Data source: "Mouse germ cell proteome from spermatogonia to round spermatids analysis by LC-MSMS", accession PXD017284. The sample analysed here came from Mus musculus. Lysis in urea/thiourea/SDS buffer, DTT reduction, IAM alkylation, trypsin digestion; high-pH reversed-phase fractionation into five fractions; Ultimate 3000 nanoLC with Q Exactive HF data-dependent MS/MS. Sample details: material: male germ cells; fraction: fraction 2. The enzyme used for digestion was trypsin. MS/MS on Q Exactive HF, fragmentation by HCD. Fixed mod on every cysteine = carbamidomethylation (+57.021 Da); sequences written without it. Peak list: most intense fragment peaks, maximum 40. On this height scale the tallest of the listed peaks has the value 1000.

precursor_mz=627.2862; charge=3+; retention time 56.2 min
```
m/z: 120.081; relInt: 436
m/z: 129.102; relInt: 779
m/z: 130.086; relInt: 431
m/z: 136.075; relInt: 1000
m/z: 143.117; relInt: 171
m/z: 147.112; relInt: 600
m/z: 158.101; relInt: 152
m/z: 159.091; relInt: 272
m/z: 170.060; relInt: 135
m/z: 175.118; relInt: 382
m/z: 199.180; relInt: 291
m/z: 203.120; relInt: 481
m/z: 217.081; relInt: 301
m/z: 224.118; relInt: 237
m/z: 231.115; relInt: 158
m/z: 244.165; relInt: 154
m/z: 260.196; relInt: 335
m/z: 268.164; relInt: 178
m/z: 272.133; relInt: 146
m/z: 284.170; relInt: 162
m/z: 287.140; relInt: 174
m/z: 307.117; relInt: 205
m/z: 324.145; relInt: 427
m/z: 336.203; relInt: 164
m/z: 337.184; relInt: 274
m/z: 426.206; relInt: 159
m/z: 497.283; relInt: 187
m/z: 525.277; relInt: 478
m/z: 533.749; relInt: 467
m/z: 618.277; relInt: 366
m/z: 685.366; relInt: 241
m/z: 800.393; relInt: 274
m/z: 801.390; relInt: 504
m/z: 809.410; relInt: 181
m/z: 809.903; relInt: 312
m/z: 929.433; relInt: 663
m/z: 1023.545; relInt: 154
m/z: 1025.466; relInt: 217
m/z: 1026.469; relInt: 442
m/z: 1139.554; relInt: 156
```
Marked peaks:
147.112	y1 +K
284.170	y2 +H
801.390	y7
129.102	y1-H2O
130.086	y1-NH3
217.081	a2
120.081	immonium F
136.075	immonium Y
Best hit: DEPSVAAM[Oxidation]VYPFTGDHK, probability 60% / other, probability 40%
Observed mass: 1878.837 Da